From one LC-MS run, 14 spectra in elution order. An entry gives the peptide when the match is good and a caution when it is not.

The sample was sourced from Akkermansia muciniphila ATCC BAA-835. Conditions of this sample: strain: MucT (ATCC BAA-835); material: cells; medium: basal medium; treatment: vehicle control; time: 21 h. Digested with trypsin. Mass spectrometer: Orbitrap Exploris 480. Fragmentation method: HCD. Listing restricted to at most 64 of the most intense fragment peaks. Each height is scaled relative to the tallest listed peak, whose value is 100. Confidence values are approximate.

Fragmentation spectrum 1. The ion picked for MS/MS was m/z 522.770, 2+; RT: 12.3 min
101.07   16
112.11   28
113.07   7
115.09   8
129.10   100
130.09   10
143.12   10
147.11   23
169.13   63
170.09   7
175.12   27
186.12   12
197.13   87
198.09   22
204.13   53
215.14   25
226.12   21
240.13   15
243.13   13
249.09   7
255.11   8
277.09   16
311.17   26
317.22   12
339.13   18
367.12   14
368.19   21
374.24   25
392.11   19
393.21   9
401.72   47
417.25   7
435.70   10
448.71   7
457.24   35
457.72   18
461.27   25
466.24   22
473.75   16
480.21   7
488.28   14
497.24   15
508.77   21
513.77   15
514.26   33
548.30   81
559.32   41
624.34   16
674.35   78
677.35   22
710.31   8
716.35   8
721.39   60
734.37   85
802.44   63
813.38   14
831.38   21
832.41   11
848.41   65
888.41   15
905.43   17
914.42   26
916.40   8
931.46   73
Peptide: (+26)-LGNGESSGLGK [0.90]
Modified residues: an acetaldehyde adduct on the N-terminus | Backbone bonds with an ion: 10 of 10 | Source protein: Large ribosomal subunit protein uL15 (rplO, B2UQM8) | Residues: 20-30 | Protein's organism: Akkermansia muciniphila
Ions assigned: 129.10 [y1-H2O], 197.13 [b2], 734.37 [y8], 548.30 [y6], 848.41 [y9], 169.13 [a2], 204.13 [y2], 514.26 [p-NH3++], 112.11 [a1], 311.17 [b3], 461.27 [y5], 374.24 [y4], 147.11 [y1], 677.35 [y7], 831.38 [y9-NH3], 368.19 [b4], 905.43 [y10], 497.24 [b5], 888.41 [y10-NH3], 317.22 [y3], 186.12 [y2-H2O], 130.09 [y1-NH3], 716.35 [y8-H2O], 710.31 [b8-H2O], 480.21 [b5-NH3]

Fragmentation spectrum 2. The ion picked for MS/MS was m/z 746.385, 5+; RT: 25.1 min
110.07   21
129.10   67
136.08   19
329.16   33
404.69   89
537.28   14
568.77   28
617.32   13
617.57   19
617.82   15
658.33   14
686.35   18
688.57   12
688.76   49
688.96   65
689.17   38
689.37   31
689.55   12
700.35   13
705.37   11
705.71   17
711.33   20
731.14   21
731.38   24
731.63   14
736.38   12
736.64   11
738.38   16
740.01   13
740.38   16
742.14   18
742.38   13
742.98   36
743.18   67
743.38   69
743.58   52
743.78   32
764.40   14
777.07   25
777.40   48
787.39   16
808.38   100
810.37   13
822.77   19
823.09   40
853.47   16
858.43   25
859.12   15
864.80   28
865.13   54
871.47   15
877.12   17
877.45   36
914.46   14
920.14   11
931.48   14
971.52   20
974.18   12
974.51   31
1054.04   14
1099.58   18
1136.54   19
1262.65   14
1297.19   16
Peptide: SSDIRLDALQYHSQPRPGKVETLPCKPC(pam)FSQR [0.40] or another sequence or form [0.60]
Ions assigned: 808.38 [y6], 404.69 [y6++], 743.38 [p-NH3^5 M+2], 743.18 [p-NH3^5 M+1], 865.13 [b23+++ M+1], 743.58 [p-NH3^5 M+3], 777.40 [y20+++ M+1], 877.45 [y22+++ M+1], 742.98 [p-NH3^5], 329.16 [PCK internal], 974.51 [b26+++ M+1], 568.77 [y9++], 864.80 [b23+++], 777.07 [y20+++], 858.43 [b8], 110.07 [imm(H)], 971.52 [b9], 711.33 [y5], 822.77 [y21+++], 136.08 [imm(Y)], 1136.54 [y9], 1099.58 [b10], 705.71 [y18+++ M+1], 877.12 [y22+++], 787.39 [b7], 1262.65 [b11], 931.48 [b25+++], 537.28 [y4], 700.35 [b12++], 974.18 [b26+++], 688.57 [y29^5], 705.37 [y18+++]

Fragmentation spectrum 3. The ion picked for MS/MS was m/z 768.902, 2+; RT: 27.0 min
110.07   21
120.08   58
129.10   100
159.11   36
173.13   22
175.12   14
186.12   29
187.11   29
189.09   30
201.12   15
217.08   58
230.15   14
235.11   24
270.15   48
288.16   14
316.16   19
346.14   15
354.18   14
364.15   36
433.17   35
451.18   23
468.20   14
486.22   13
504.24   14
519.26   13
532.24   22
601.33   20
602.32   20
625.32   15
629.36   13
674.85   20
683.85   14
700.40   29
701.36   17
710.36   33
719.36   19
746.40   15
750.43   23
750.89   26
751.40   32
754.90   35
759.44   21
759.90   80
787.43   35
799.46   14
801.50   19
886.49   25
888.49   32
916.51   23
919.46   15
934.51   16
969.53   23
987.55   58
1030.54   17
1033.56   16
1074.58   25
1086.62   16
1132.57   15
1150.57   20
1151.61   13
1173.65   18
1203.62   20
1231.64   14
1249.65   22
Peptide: VSTVSEFSVADGKT(-h2o)K [0.85] or another sequence or form [0.15]
Modified residues: dehydration on T14 | Backbone bonds with an ion: 9 of 14 | Source protein: Large ribosomal subunit protein uL4 (rplD, B2UMT9) | Residues: 118-132 | Protein's organism: Akkermansia muciniphila
Ions assigned: 129.10 [y1-H2O], 759.90 [p-H2O++], 120.08 [imm(F)], 270.15 [b3-H2O], 159.11 [a2], 364.15 [SEF internal], 787.43 [y8], 710.36 [y14-H2O++], 700.40 [y7], 187.11 [b2], 451.18 [SEFS internal], 1249.65 [y12], 1150.57 [y11], 601.33 [y6], 719.36 [y14++], 934.51 [y9], 346.14 [SEF-H2O internal], 1132.57 [y11-H2O], 230.15 [y2], 1231.64 [y12-H2O], 288.16 [b3]

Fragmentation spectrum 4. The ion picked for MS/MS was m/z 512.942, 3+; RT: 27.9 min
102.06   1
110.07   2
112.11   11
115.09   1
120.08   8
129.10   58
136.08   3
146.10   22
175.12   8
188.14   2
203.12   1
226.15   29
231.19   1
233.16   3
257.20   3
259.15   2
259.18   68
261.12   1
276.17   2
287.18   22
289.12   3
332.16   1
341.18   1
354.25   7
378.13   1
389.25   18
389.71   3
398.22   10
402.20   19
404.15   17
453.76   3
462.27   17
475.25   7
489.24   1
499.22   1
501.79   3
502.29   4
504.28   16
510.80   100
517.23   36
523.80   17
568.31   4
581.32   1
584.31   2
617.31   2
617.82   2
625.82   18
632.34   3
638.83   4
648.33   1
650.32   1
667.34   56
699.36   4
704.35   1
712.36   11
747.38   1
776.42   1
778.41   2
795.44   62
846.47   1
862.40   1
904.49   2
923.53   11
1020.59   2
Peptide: (+26)-LFDDPKKYDLTR [0.90]
Modified residues: an acetaldehyde adduct on the N-terminus | Backbone bonds with an ion: 11 of 11 | Source protein: DNA-directed RNA polymerase subunit beta (rpoB, B2UQY2) | Residues: 320-331 | Protein's organism: Akkermansia muciniphila
Ions assigned: 510.80 [y8++], 259.18 [a2], 795.44 [y6], 667.34 [y5], 517.23 [b4], 226.15 [PK internal], 287.18 [b2], 402.20 [b3], 625.82 [y10++], 389.25 [y3], 462.27 [y7++], 504.28 [y4], 923.53 [y7], 112.11 [a1], 398.22 [y6++], 120.08 [imm(F)], 175.12 [y1], 354.25 [PKK internal], 502.29 [y8-NH3++], 699.36 [y11++], 568.31 [y9++], 632.34 [PKKYD internal], 136.08 [imm(Y)], 389.71 [y6-NH3++], 257.20 [KK internal], 501.79 [y8-H2O++], 453.76 [y7-NH3++], 617.31 [y10-NH3++], 778.41 [y6-NH3], 276.17 [y2], 1020.59 [y8], 499.22 [b4-H2O], 650.32 [y5-NH3], 341.18 [DPK internal], 378.13 [FDD internal]

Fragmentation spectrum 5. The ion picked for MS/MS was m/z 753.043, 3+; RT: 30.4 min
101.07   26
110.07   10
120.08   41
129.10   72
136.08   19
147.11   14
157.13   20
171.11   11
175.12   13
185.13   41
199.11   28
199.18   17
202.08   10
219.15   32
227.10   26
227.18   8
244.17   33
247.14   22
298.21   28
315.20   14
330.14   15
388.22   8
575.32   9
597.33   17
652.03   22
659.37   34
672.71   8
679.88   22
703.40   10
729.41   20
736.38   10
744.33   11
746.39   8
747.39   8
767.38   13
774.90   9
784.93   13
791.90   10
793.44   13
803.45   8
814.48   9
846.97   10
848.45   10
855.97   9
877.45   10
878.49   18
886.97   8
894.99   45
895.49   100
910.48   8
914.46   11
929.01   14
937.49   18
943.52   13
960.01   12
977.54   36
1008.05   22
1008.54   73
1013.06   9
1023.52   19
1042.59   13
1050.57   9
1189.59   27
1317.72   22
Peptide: VFEEGFGC(pam)PGLIAVHQNPSGK [0.90]
Modified residues: propionamide on C8 | Backbone bonds with an ion: 9 of 20 | Source protein: Ketol-acid reductoisomerase (NADP(+)) (ilvC, B2URB8) | Residues: 138-158 | Protein's organism: Akkermansia muciniphila
Ions assigned: 129.10 [y1-H2O], 120.08 [imm(F)], 659.37 [y13++], 219.15 [a2], 101.07 [imm(Q)], 1317.72 [y13], 247.14 [b2], 937.49 [y9], 147.11 [y1], 767.38 [y7], 110.07 [imm(H)], 774.90 [y15++], 1050.57 [y10], 388.22 [y4], 746.39 [y14++]

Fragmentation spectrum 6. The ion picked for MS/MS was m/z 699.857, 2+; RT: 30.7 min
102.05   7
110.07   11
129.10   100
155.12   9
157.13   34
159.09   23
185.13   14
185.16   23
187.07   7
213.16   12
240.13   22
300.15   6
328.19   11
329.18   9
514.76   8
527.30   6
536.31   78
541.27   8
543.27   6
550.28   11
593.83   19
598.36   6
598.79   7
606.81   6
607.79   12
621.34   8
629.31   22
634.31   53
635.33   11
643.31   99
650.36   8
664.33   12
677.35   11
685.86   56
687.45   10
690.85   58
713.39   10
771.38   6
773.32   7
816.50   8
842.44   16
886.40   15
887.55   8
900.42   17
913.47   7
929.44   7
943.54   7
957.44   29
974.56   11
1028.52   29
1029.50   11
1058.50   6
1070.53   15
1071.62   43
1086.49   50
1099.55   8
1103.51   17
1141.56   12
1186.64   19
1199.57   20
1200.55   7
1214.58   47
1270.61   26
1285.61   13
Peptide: none found

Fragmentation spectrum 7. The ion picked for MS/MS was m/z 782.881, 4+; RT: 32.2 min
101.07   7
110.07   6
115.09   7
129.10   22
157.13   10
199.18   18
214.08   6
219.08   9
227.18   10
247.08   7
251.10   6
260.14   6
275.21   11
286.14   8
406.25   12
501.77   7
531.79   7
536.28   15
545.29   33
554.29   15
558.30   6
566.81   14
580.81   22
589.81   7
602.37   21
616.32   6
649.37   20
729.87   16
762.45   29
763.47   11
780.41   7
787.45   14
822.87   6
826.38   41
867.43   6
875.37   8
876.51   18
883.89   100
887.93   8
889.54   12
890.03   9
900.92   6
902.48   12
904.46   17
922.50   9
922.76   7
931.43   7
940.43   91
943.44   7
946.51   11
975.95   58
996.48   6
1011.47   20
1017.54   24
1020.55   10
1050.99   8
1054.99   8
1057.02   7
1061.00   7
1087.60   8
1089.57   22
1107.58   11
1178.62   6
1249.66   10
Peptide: DGIIHLINSGSAALDGCM(ox)ACT(-h2o)GKDGQPVMKK [0.80] or another sequence or form [0.20]
Ions assigned: 883.89 [y17++], 940.43 [y18++], 975.95 [y19++], 826.38 [y16++], 545.29 [b11-H2O++], 762.45 [b7], 129.10 [y1-H2O], 580.81 [b12-H2O++], 1089.57 [b11-H2O], 602.37 [y5], 649.37 [b6], 1011.47 [y20++], 199.18 [II-CO internal], 536.28 [b5], 554.29 [b11++], 787.45 [y7], 406.25 [y3], 902.48 [y8], 946.51 [b9-NH3], 1107.58 [b11], 275.21 [y2], 1249.66 [b13], 1020.55 [b10], 227.18 [II internal], 219.08 [M(ox)A internal], 1087.60 [y10], 1054.99 [y21++], 875.37 [y17-NH3++], 286.14 [b3], 501.77 [b10-H2O++], 101.07 [imm(Q)], 931.43 [y18-H2O++], 589.81 [b12++], 260.14 [MK internal], 1178.62 [b12], 616.32 [b13-H2O++], 110.07 [imm(H)]

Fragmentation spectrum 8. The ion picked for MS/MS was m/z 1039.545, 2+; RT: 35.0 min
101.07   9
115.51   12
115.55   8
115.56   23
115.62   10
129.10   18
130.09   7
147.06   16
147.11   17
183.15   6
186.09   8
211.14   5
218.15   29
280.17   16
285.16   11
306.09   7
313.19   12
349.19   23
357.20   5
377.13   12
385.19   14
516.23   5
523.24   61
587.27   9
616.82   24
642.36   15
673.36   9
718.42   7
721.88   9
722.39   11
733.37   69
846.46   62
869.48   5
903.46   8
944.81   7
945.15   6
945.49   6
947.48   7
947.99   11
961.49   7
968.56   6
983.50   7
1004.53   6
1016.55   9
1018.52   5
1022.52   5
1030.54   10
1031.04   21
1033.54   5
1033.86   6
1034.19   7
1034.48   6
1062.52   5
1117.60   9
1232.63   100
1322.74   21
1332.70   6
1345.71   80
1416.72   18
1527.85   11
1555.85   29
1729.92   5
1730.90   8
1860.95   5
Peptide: LAQFEASRLTDLPIC(pam)MAK [0.90]
Modified residues: propionamide on C15 | Backbone bonds with an ion: 12 of 17 | Source protein: Formate--tetrahydrofolate ligase (fhs, B2UN63) | Residues: 473-490 | Protein's organism: Akkermansia muciniphila
Ions assigned: 1232.63 [b11], 1345.71 [b12], 733.37 [y6], 846.46 [y7], 523.24 [y4], 1555.85 [b14], 218.15 [y2], 616.82 [b11++], 349.19 [y3], 1031.04 [p-NH3++], 129.10 [y1-H2O], 147.11 [y1], 385.19 [PIC(pam) internal], 313.19 [b3], 377.13 [C(pam)MA internal], 947.99 [y16++ M+1], 1527.85 [a14], 722.39 [b13++ M+1], 1030.54 [p-H2O++], 721.88 [b13++], 673.36 [b12++], 101.07 [imm(Q)], 587.27 [PIC(pam)MA internal], 1117.60 [b10], 1016.55 [b9], 903.46 [b8], 130.09 [y1-NH3], 961.49 [y8], 306.09 [C(pam)M internal], 947.48 [y16++], 183.15 [LP-CO internal], 516.23 [PIC(pam)M internal], 1062.52 [y9], 211.14 [LP internal]

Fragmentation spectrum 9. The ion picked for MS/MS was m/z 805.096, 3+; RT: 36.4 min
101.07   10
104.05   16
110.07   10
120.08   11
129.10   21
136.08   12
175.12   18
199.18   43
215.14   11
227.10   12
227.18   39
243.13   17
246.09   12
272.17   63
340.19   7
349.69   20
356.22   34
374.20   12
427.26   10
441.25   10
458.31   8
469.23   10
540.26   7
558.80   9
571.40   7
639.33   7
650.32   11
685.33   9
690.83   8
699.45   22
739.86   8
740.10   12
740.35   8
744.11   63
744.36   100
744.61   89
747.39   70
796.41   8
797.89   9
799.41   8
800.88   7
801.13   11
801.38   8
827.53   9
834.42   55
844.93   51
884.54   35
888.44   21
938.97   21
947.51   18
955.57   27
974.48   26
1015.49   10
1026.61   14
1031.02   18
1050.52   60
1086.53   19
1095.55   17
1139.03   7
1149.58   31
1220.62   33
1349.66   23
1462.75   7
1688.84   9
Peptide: MTDPERTIAAQATAAGQGAIAVIR isolated at M+1 [0.90]
Modified residues: none | Backbone bonds with an ion: 9 of 23 | Source protein: tRNA modification GTPase MnmE (mnmE, B2UPK5) | Residues: 1-24 | Protein's organism: Akkermansia muciniphila
Ions assigned: 884.54 [y9], 955.57 [y10], 699.45 [y7], 1086.53 [b10], 175.12 [y1], 104.05 [imm(M)], 1026.61 [y11], 101.07 [imm(Q)], 1015.49 [b9], 685.33 [b13-NH3++], 458.31 [y4], 571.40 [y5]

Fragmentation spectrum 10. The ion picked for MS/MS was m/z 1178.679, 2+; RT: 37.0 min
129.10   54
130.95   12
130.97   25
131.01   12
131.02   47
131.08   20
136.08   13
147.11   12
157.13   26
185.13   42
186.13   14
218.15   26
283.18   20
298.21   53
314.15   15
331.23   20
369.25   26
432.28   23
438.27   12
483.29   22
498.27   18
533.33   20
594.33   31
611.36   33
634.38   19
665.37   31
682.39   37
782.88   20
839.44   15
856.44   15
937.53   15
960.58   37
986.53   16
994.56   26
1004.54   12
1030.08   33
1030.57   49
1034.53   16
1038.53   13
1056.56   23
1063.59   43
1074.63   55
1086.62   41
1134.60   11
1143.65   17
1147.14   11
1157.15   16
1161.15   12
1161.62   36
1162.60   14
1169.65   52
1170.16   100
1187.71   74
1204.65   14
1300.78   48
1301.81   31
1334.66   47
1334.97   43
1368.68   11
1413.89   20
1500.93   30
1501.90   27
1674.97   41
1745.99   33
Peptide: ALLANQAC(pam)SLILNGRITTTLAK [0.90]
Modified residues: propionamide on C8 | Backbone bonds with an ion: 18 of 21 | Source protein: Large ribosomal subunit protein bL17 (rplQ, B2UL54) | Residues: 19-40 | Protein's organism: Akkermansia muciniphila
Ions assigned: 1170.16 [p-NH3++], 1187.71 [y11], 1074.63 [y10], 129.10 [y1-H2O], 298.21 [b3], 1169.65 [b11], 1300.78 [y12], 185.13 [b2], 1674.97 [y15], 1086.62 [y20++], 682.39 [b7], 960.58 [y9], 611.36 [b6], 1030.08 [y19++], 1745.99 [y16], 665.37 [b7-NH3], 594.33 [b6-NH3], 1500.93 [y14], 369.25 [b4], 218.15 [y2], 157.13 [a2], 994.56 [y18++], 432.28 [y4], 1056.56 [b10], 483.29 [b5], 1413.89 [y13], 331.23 [y3], 533.33 [y5], 634.38 [y6], 937.53 [y17++], 314.15 [ANQ internal], 856.44 [b8], 1038.53 [b10-H2O], 147.11 [y1], 1004.54 [b19-H2O++]

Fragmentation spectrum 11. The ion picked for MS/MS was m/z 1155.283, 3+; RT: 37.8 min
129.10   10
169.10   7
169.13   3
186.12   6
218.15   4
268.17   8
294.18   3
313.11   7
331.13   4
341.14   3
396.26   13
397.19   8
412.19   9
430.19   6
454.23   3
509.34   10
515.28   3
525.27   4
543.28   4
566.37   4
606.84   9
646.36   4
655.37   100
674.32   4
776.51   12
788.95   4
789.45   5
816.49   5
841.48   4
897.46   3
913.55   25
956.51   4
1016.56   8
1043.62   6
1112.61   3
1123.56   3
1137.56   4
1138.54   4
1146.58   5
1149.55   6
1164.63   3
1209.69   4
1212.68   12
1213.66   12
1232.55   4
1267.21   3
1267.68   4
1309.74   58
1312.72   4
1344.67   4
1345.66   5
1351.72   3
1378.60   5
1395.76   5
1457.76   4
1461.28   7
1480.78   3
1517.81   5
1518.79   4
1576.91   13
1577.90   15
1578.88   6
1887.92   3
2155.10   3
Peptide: none found

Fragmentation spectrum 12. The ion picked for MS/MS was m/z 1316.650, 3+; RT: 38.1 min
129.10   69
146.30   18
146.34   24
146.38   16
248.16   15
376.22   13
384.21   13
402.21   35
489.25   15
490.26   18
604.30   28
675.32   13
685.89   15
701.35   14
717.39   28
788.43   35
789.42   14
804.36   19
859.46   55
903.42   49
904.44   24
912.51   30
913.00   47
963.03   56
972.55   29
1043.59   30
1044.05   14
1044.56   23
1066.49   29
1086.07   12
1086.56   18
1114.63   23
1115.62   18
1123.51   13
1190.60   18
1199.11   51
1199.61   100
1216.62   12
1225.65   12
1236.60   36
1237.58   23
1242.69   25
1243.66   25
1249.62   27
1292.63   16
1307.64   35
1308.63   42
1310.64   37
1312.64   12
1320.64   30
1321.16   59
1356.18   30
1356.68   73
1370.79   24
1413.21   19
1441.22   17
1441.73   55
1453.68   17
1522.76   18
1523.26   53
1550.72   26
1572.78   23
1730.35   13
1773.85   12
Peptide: AMKASGEEVYGLAGGEPEMDTPEN(deam)IKQAAIAALNNGATK [0.35] or AMKASGEEVYGLAGGEPEMDTPENIKQAAIAALNNGATK isolated at M+1 [0.30] or another sequence or form [0.35]
Deamidation and a 13C precursor both add about 1 Da.
Ions assigned for the first candidate: 1199.61 [y23++], 1356.68 [y27++], 129.10 [y1-H2O], 1321.16 [y26++], 1441.73 [y29++], 859.46 [y9], 1523.26 [y30++], 903.42 [b9], 913.00 [y18++], 1308.63 [b13 M+1], 1310.64 [p-H2O+++], 1236.60 [b12], 788.43 [y8], 402.21 [b4], 1307.64 [b13], 1043.59 [y11], 972.55 [y10], 1066.49 [b10], 717.39 [y7], 604.30 [y6], 1550.72 [b16], 1242.69 [y13], 1370.79 [y14], 1572.78 [y31++], 1114.63 [y12], 804.36 [b8], 1413.21 [y28++], 1190.60 [y23-H2O++], 1086.56 [y21++], 490.26 [y5], 1292.63 [y25++], 489.25 [b5], 685.89 [y14++], 248.16 [y2], 675.32 [b7], 376.22 [y4], 1730.35 [y34++], 1123.51 [b11], 384.21 [b4-H2O], 1225.65 [y13-NH3], 1773.85 [y35++], 1312.64 [y26-NH3++]

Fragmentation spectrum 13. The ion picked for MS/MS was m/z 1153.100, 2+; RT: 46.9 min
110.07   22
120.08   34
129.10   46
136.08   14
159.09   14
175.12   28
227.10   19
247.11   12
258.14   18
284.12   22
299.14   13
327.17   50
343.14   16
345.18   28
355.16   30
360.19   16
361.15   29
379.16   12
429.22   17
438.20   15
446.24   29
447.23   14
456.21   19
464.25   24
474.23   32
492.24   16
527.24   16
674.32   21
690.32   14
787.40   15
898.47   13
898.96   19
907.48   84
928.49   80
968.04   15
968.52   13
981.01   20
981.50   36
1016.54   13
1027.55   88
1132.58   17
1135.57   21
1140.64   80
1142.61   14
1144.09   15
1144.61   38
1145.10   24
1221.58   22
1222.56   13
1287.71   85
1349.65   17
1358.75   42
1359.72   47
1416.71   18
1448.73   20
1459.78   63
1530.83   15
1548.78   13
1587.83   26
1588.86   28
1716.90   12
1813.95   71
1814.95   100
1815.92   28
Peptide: SGISFPEGATAFLVNGN(-nh3)SSLVVR [0.35] or SGISFPEGATAFLVN(-nh3)GNSSLVVR [0.35] or another sequence or form [0.30]
The site of the modification is ambiguous.
Ions assigned for the first candidate: 1814.95 [y18 M+1], 1027.55 [y10], 1287.71 [y12], 907.48 [y18++], 928.49 [y9], 1140.64 [y11], 1813.95 [y18], 1459.78 [y14], 327.17 [b4-H2O], 1358.75 [y13], 981.50 [y19++ M+1], 120.08 [imm(F)], 474.23 [b5-H2O], 355.16 [PEGA internal], 175.12 [y1], 345.18 [b4], 1587.83 [y16], 464.25 [a5], 284.12 [PEG internal], 981.01 [y19++], 227.10 [PE internal], 898.96 [y18-NH3++], 456.21 [PEGAT internal], 258.14 [b3], 527.24 [PEGATA internal], 492.24 [b5], 1530.83 [y15], 1144.09 [p-H2O++], 1548.78 [b16], 898.47 [y18-H2O++], 1716.90 [y17]

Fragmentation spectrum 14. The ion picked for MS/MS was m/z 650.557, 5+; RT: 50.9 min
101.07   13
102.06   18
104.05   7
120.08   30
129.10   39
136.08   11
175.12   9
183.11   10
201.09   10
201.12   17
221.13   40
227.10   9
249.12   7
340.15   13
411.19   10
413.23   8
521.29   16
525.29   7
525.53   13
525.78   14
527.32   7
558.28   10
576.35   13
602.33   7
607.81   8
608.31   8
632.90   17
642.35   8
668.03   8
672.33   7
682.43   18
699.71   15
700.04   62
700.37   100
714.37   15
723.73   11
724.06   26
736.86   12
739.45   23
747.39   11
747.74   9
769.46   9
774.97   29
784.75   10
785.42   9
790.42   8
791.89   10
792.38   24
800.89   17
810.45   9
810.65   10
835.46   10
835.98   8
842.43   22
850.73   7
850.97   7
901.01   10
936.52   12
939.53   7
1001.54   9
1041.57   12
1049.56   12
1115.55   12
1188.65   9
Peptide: LKKPVSWNVVLVNAVQEEVGCIGAGMITHR isolated at M+1 [0.99]
Modified residues: none | Backbone bonds with an ion: 15 of 29 | Source protein: Peptidase M42 family protein (Amuc_0537, B2UP05) | Residues: 198-227 | Protein's organism: Akkermansia muciniphila
Ions assigned: 774.97 [b14++], 792.38 [y15-NH3++], 739.45 [b13++], 842.43 [y8], 102.06 [imm(E)], 682.43 [b12++], 800.89 [y15++], 632.90 [b11++], 714.37 [y6], 101.07 [imm(Q)], 576.35 [b10++], 1115.55 [y11], 736.86 [y14++], 558.28 [y11++], 791.89 [y15-H2O++], 175.12 [y1], 785.42 [y7], 413.23 [y3], 608.31 [y12++ M+1], 607.81 [y12++], 104.05 [imm(M)], 672.33 [y13++]